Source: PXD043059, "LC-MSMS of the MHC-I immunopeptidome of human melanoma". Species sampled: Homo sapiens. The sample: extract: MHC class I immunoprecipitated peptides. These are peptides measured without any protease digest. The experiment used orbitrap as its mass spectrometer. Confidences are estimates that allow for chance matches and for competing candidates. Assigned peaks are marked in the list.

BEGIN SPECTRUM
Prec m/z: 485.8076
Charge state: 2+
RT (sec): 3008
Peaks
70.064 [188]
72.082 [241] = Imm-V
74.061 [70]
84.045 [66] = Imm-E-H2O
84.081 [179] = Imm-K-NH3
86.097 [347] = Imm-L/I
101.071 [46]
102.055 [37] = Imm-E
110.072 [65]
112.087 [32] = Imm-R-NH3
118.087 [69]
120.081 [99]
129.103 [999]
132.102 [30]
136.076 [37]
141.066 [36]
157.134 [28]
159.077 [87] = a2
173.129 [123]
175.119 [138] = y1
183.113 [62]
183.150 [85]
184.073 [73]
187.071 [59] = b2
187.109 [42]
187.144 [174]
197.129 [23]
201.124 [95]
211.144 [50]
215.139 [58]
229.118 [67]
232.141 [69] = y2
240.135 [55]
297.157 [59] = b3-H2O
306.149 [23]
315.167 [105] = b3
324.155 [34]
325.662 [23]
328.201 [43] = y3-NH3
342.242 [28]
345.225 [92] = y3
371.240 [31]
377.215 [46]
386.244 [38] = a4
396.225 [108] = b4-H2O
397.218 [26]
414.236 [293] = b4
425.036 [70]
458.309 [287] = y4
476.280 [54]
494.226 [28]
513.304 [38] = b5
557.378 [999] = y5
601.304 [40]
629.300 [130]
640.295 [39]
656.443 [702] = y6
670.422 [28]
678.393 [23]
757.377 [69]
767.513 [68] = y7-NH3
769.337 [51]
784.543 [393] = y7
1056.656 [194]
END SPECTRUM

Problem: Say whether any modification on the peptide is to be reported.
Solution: No modification to report.

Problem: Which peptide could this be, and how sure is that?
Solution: GEKVVLIGR
Probability: 0.99
Could also be: none close

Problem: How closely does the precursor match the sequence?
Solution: theoretical_mz=485.8058; error=+3.6 ppm.

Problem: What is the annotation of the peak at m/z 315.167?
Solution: Peak m/z 315.167 -> b3: the first 3 residues (GEK), charge 1+.